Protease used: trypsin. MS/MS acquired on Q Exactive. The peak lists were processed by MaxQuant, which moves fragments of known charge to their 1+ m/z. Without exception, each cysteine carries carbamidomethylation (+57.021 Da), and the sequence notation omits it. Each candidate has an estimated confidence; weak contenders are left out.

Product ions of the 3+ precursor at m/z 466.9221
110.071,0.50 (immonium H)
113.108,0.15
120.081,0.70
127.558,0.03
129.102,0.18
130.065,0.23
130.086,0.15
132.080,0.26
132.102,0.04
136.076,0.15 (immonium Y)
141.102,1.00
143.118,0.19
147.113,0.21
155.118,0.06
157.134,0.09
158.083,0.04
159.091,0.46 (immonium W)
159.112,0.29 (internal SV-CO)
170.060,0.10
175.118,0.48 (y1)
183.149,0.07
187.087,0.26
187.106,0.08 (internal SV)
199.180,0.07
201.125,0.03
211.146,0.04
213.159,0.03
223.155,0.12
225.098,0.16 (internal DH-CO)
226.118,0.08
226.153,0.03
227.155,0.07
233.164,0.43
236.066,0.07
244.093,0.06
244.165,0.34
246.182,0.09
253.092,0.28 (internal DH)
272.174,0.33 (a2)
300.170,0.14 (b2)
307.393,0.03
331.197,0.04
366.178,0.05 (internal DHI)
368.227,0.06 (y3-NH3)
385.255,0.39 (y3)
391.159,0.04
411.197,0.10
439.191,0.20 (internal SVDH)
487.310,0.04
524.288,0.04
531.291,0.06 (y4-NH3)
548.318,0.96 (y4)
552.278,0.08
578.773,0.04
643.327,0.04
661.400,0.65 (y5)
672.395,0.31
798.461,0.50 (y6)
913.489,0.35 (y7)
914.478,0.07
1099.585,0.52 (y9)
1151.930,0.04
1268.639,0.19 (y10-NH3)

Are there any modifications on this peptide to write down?
No, there is none to report.

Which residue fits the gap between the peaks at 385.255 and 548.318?
Gap: 163.063 | Match: tyrosine (Y) | Residue mass: 163.063

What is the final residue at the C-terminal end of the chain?
Arginine [R].

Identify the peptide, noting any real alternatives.
#1 LWSVDHIYPLR (very high, 99%)